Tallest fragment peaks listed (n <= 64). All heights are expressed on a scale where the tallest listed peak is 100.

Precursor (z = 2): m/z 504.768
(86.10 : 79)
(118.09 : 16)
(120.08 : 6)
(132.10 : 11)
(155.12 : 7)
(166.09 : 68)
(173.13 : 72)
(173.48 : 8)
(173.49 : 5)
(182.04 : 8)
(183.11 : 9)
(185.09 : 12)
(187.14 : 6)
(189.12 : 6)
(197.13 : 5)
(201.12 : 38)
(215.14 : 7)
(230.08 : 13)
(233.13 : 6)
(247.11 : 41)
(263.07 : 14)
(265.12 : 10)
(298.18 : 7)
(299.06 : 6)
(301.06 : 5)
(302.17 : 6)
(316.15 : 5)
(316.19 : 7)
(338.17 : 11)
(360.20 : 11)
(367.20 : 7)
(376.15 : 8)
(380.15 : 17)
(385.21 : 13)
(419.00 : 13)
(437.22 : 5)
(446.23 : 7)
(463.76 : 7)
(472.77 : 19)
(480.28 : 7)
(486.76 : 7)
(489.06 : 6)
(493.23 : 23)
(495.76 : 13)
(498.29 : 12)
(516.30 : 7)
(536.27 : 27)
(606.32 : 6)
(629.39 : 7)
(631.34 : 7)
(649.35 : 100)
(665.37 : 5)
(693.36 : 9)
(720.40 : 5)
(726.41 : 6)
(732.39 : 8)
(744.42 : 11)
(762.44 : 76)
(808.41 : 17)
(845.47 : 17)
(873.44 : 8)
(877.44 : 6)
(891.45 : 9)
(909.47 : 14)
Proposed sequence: SLTTILDM(+15.99)V, 0.99
Calculated monoisotopic mass: 1007.5209 Da | Share of listed intensity explained: 46% | Bond coverage: 7 of 8 | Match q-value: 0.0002 | From protein: Protein tyrosine phosphatase domain-containing protein 1 (PTPDC1, A2A3K4) | Organism: Homo sapiens | Residues whose order the peaks leave open: S1-L2
Interpreted peaks:
y1 118.09
y2 265.12
y3 380.15
y4 493.23
y5 606.32
y7 808.41
b2 201.12
b3 302.17
b5 516.30
b6 629.39
b7 744.42
b8 891.45
y2-H2O 247.11
y3-CH4SO 316.15
b2-H2O 183.11
b4-H2O 385.21
b5-H2O 498.29
b7-H2O 726.41
b8-H2O 873.44
a2 173.13
prec-CH4SO 2+ 472.77
prec-H2O 2+ 495.76
internal LTT-H2O 298.18
internal LTT 316.19
internal LDM(+15.99) 376.15
imm L/I 86.10

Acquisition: Source organism: Homo sapiens. Sample details: run type: fraction series; strain: SK-N-MC expressing HLA-A*02:01; material: cells; health: Ewing sarcoma; treatment: interferon gamma; dose: 100 IU/mL; time: 24 h; extract: HLA class I peptides (bb7.2 immunoprecipitation); fraction: 2. Take into account that no protease digestion was applied to these peptides. Run on Orbitrap Fusion, fragmented with HCD.